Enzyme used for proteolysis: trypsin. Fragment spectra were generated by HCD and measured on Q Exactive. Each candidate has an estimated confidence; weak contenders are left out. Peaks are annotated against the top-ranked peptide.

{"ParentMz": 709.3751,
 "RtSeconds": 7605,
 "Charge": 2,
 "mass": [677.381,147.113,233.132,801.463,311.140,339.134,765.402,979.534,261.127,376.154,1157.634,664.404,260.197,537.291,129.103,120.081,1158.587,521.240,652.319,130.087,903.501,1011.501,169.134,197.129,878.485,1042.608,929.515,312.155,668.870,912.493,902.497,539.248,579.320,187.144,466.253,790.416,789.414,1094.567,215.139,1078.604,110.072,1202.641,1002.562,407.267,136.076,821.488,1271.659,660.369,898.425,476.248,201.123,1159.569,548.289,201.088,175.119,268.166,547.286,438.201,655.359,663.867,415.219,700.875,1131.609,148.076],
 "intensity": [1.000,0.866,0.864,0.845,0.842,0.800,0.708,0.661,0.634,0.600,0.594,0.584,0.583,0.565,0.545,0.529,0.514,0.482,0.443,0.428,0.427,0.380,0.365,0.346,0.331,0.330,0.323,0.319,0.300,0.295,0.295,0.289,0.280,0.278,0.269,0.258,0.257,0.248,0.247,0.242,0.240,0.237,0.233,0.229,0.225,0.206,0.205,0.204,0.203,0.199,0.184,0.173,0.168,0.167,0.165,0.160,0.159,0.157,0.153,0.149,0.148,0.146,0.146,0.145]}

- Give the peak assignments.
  {"prec-64^2": 677.381, "y(1)": 147.113, "a(2)": 233.132, "y(7)": 801.463, "b(2)": 261.127, "b(3)": 376.154, "y(10)": 1157.634, "y(6)": 664.404, "y(2)": 260.197, "y(1)-18": 129.103, "Imm-F": 120.081, "y(1)-17": 130.087, "b(9)": 1011.501, "b(2)-64": 197.129, "y(9)": 1042.608, "y(8)": 929.515, "b(3)-64": 312.155, "y(8)-17": 912.493, "y(10)^2": 579.320, "b(10)-64": 1094.567, "Imm-H": 110.072, "y(3)": 407.267, "b(11)": 1271.659}

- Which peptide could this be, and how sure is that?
  M(+15.99)LDLQHGSLFLK, 90%

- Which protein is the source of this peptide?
  L-lactate dehydrogenase B-A chain (ldhba, Q9PVK4, Danio rerio), residues 63 to 74 (other genes whose proteins hold it: 1).

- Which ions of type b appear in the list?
  b2, b3, b9 and b11.